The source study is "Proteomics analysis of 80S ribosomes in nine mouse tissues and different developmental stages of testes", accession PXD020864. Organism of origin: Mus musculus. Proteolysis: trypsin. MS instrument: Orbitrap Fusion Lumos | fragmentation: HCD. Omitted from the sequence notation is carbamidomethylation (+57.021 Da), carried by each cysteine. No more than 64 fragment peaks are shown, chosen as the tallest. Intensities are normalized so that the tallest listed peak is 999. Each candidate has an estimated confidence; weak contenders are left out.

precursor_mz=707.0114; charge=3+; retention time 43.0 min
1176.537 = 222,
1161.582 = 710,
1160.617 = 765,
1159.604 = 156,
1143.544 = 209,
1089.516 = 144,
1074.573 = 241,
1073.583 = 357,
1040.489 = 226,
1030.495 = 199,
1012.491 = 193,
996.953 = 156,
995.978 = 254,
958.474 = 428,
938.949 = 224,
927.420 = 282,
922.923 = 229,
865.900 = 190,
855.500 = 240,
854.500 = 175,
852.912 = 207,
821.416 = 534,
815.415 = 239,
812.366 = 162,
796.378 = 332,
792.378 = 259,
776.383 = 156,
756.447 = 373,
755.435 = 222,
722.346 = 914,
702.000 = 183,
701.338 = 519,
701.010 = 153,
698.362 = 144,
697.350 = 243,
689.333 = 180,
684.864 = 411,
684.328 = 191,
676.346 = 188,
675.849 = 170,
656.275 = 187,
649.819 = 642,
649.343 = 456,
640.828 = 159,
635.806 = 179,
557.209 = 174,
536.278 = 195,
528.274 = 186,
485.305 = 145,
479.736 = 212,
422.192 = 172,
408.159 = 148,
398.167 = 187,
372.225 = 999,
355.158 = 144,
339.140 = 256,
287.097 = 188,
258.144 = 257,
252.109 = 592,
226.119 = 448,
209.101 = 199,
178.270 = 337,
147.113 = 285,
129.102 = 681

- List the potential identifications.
  KDGNISSIQSMHVGEFNQK - 99%

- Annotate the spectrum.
  y1-H2O: 129.10
y1: 147.11
b2-H2O: 226.12
y2-NH3: 258.14
internal DGN: 287.10
b4-NH3: 398.17
y8²⁺: 479.74
b5: 528.27
y4: 536.28
b12²⁺: 649.82
b7-H2O: 684.33
precursor-H2O³⁺: 701.01
precursor-NH3³⁺: 701.34
y6: 722.35
b15²⁺: 792.38
y14²⁺: 796.38
b8: 815.42
y7: 821.42
y15²⁺: 852.91
b16²⁺: 865.90
b17²⁺: 922.92
y8: 958.47
y18²⁺: 995.98
b10-H2O: 1012.49
y9: 1089.52
b11-H2O: 1143.54
y10: 1176.54

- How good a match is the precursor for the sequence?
  Theoretical m/z 707.0127; mass error -1.9 ppm.

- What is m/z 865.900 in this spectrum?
  The m/z 865.900 peak is b16²⁺, meaning the first 16 residues (KDGNISSIQSMHVGEF), charge 2+.